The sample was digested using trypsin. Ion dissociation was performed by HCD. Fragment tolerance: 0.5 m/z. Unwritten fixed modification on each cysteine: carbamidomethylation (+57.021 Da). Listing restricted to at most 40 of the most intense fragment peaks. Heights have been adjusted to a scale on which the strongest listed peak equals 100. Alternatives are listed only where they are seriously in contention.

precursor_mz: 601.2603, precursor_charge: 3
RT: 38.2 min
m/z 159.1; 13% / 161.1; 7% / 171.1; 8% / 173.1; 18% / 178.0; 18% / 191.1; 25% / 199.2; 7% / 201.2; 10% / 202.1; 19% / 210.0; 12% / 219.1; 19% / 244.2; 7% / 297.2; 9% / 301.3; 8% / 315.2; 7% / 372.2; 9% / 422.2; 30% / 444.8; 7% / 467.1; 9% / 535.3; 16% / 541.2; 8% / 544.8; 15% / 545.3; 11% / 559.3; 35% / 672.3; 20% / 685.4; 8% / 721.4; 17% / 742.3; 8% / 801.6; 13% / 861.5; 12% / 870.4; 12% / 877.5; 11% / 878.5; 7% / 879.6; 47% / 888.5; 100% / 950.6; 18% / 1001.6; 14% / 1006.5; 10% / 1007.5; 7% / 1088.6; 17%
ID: TSEDPEHEGCDLSLGR, fairly high, 90%
Mods: only the fixed ones
Calculated monoisotopic mass: 1800.7585 Da
Precursor mass error: +0.3 ppm
Cleavages seen: 5 of 15
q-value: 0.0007
Annotated peaks:
- a2, 161.1
- b2-H2O, 171.1
- y3++, 173.1
- y5, 545.3
- y12++, 685.4
- y8, 877.5
- y8 isotope, 878.5
- y9, 1006.5
- y9 isotope, 1007.5